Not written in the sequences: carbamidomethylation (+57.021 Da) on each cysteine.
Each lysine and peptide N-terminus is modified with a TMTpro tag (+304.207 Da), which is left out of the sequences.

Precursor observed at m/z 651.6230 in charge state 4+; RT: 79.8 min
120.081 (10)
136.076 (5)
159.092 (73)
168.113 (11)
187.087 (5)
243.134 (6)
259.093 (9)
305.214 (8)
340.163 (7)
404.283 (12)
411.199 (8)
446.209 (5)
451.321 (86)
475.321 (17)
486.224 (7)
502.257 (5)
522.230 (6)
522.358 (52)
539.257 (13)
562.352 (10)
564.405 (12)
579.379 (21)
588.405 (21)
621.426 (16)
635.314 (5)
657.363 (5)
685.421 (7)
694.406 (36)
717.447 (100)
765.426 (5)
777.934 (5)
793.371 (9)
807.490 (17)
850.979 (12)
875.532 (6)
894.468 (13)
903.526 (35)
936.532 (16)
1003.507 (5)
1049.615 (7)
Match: VAIEWPGANAQLLEIDQK - secure, 99%
PTMs: only the fixed ones
Calculated monoisotopic mass: 2602.4616 Da
Protein: Engulfment and cell motility protein 2 (Elmo2, Q8BHL5)
Protein positions: 10-27
Protein's organism: Mus musculus
Observed mass: 2602.463 Da
Order not fixed by the main ion series: P6-L12
Peak identities:
159.092 immonium W
243.134 int IE
305.214 tag ion
340.163 int PGAN
404.283 b(1)
411.199 int PGANA
451.321 y(1)
475.321 b(2)
539.257 int PGANAQ
562.352 y(2)-NH3
579.379 y(2)
588.405 b(3)
694.406 y(3)
717.447 b(4)
765.426 y(11)-NH3++
807.490 y(4)
850.979 y(13)++
875.532 a(5)
903.526 b(5)
936.532 y(5)
1049.615 y(6)

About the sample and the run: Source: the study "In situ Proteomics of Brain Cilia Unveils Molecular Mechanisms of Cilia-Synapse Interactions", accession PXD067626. Organism of origin: Mus musculus. Recorded for this sample: extract: streptavidin-enriched biotinylated proteins; fraction: fraction 7. The digestion used trypsin. MS2 fragmentation method: HCD.